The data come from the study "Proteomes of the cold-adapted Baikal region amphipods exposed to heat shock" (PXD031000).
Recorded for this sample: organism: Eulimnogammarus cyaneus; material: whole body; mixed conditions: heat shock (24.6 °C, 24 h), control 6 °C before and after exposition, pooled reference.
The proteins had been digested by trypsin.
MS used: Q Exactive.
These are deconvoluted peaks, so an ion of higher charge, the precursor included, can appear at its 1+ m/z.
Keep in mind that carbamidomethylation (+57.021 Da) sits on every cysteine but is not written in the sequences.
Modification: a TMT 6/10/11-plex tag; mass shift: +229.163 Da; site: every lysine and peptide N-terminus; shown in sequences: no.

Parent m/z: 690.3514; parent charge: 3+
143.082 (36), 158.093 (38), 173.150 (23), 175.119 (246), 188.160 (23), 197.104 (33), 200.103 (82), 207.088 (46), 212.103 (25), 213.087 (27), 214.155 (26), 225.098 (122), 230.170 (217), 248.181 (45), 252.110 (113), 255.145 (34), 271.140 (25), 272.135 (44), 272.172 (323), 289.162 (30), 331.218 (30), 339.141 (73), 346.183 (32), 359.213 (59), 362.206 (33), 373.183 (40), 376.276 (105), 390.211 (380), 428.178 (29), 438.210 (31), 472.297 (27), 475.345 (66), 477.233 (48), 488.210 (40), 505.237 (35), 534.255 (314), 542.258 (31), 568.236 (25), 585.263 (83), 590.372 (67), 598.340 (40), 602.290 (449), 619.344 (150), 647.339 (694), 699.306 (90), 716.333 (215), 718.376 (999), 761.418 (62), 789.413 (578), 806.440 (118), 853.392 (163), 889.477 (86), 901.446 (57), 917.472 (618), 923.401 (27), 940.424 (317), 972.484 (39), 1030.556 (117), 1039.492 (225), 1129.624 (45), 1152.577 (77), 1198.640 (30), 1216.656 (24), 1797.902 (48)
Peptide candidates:
1. CSGIAAQIVSHNPDTNR (99%)
PTMs: only the fixed ones; Chemical formula: C82[13C]4H142N27[15N]O29S; Monoisotopic mass: 2068.0323 Da; Backbone bonds with an ion: 15 of 16; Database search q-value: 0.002; Residues the ladder does not order: C1-S2
What each peak is: internal AA (143.082), y1-NH3 (158.093), y1 (175.119), internal SH-CO (197.104), internal AQ (200.103), internal SH-H2O (207.088), internal NP (212.103), internal PD (213.087), internal SH (225.098), intact tag (230.170), internal HN (252.110), internal AAQ (271.140), y2-NH3 (272.135), y2 (289.162), internal SHN (339.141), a1 (362.206), y3-NH3 (373.183), y3 (390.211), internal NPDT (428.178), internal VSHN (438.210), b2 (477.233), y4-NH3 (488.210), y4 (505.237), b3 (534.255), y5-NH3 (585.263), y5 (602.290), a4 (619.344), b4 (647.339), y6-NH3 (699.306), y6 (716.333), b5 (718.376), a6 (761.418), b6 (789.413), y7 (853.392), a7 (889.477), b7 (917.472), y8-NH3 (923.401), y8 (940.424), b8 (1030.556), y9 (1039.492), b9 (1129.624), y10 (1152.577), b10-H2O (1198.640), b10 (1216.656)